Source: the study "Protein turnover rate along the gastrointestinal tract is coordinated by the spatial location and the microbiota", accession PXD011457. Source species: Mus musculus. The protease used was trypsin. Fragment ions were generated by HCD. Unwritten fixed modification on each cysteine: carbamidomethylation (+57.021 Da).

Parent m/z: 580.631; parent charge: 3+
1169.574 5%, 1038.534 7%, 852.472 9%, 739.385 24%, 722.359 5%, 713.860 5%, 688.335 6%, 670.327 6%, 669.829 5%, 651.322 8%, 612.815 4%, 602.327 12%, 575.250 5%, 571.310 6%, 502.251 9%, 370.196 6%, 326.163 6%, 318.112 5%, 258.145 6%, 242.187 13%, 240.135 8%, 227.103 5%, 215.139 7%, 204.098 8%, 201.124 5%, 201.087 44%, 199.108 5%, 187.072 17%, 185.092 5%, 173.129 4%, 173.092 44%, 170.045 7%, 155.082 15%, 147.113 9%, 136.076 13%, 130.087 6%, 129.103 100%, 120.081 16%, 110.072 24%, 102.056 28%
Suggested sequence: AEIKEMGEIHRELNA
P(correct): 99%
Molecular formula: C73H122N22O25S
Calculated mass: 1738.8672 Da
Share of listed intensity explained: 53%
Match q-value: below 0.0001
Observed mass: 1738.871 Da
Ion assignments: [(102.056, "immonium E"), (110.072, "immonium H"), (173.092, "a2"), (187.072, "y2-NH3"), (201.087, "b2"), (204.098, "y2"), (240.135, "int. KE-H2O"), (242.187, "int. IK"), (258.145, "int. KE"), (318.112, "int. EMG"), (370.196, "y6^2+"), (571.310, "b5"), (602.327, "y5"), (713.860, "y12^2+"), (722.359, "y6-NH3"), (739.385, "y6"), (852.472, "y7"), (1038.534, "y9"), (1169.574, "y10")]